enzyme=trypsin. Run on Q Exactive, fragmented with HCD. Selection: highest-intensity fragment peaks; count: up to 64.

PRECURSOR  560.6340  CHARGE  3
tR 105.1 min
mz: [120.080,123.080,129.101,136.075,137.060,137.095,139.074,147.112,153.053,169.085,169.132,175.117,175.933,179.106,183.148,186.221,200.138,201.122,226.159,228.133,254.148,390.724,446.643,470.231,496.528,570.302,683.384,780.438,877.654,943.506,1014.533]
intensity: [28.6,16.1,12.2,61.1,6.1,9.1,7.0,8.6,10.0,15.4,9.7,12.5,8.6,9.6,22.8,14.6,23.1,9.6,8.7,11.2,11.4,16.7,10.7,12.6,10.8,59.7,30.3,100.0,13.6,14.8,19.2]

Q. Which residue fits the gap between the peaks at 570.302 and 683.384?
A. Here the gap is 113.082, a match for leucine or isoleucine (L/I) with its residue mass of 113.084.

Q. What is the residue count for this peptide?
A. Number of residues: 14.

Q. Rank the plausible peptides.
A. NINQPVAYPIFTFR
Match confidence: secure

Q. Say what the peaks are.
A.
m/z 120.080: immonium F
m/z 136.075: immonium Y
m/z 175.117: y1
m/z 200.138: a2
m/z 228.133: b2
m/z 390.724: y6²⁺
m/z 470.231: b4
m/z 570.302: y4
m/z 683.384: y5
m/z 780.438: y6
m/z 943.506: y7
m/z 1014.533: y8